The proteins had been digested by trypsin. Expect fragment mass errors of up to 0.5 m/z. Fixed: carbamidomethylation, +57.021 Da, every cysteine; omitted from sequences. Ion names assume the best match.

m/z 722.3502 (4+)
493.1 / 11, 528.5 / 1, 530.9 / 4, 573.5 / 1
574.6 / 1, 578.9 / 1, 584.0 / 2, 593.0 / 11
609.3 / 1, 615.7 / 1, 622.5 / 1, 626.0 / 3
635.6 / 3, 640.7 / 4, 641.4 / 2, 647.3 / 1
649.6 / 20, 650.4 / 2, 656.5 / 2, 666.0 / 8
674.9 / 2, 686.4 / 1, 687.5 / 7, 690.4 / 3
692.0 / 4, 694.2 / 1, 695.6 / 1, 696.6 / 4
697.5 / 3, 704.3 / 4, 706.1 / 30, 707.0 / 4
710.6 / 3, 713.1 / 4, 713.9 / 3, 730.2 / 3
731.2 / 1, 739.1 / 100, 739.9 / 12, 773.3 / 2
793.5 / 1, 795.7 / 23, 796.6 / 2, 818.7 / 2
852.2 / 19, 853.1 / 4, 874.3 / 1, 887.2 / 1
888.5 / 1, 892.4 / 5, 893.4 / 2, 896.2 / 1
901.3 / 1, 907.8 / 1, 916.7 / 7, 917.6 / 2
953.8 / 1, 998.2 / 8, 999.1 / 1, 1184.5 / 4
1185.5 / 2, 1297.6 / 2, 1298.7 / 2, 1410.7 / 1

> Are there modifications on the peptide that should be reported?
None to report.

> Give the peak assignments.
493.1  y13^3
593.0  b9^2
626.0  y11^2
649.6  b10^2
690.4  y12^2
706.1  b11^2
739.1  y13^2
795.7  y14^2
852.2  y15^2
892.4  b7
893.4  b7 13C
916.7  y16^2
998.2  y17^2
1184.5  b9
1185.5  b9 13C
1297.6  b10
1298.7  b10 13C

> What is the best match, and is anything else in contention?
WFDKDTVYEILPESFQDSNPKAEK
Match confidence: very high, 99%

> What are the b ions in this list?
b7, b9, b10 and b11.

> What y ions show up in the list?
y11, y12, y13, y14, y15, y16 and y17.

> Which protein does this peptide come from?
Glycosyl hydrolase family 13 catalytic domain-containing protein (A0A8W8I5U2), residues 102 to 125 (not unique: other genes encoding it, 1).

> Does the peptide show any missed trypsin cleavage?
The missed-cleavage count is 2, with no cut after K4 and K21.